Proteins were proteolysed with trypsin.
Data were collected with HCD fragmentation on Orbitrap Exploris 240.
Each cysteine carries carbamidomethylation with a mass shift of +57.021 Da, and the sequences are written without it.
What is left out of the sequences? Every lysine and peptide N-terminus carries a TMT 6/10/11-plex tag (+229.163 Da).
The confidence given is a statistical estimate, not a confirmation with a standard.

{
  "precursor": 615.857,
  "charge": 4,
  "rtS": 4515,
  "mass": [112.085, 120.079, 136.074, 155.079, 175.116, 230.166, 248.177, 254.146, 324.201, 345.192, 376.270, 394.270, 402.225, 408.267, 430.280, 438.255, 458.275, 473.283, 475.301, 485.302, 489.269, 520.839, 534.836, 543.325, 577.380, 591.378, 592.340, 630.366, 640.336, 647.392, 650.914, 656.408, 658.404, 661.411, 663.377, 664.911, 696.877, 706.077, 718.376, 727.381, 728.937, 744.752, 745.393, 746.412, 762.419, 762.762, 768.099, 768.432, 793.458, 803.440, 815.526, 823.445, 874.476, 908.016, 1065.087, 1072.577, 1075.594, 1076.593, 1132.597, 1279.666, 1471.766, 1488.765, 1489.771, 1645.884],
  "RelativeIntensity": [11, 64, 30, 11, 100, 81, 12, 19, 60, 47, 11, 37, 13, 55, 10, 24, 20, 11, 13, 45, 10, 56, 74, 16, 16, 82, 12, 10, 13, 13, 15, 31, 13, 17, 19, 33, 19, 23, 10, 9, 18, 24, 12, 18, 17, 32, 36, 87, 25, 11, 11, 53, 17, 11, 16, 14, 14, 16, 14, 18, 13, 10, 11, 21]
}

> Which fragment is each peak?
immonium R-NH3: 112.085
immonium F: 120.079
PG internal: 155.079
y1: 175.116
cleaved tag: 230.166
PGV internal: 254.146
y3^2+: 324.201
b1: 345.192
b3^2+: 408.267
a2: 430.280
y5^2+: 438.255
b2: 458.275
DK internal: 473.283
b5^2+: 485.302
b6^2+: 534.836
b7^2+: 591.378
y3-NH3: 630.366
y8^2+: 640.336
y3: 647.392
b8^2+: 664.911
y9^2+: 696.877
y14^3+: 706.077
b9^2+: 728.937
y4-NH3: 745.393
y10^2+: 746.412
y4: 762.419
b10^2+: 793.458
b3: 815.526
y12^2+: 823.445
y7: 1132.597
y8: 1279.666
y12: 1645.884

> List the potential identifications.
DLKPGVLFQELDKDR
Confidence: high, 99%
Lower-ranked matches: none

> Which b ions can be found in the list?
b1, b2, b3, b5, b6, b7, b8, b9 and b10.

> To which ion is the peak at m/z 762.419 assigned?
The ion y4 gives the peak at m/z 762.419; it corresponds to the last 4 residues (DKDR), charge 1+.

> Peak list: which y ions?
y1, y3, y4, y5, y7, y8, y9, y10, y12 and y14.

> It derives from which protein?
Ubiquitin-protein ligase E3B (Ube3b, Q9ES34), residues 622 to 636.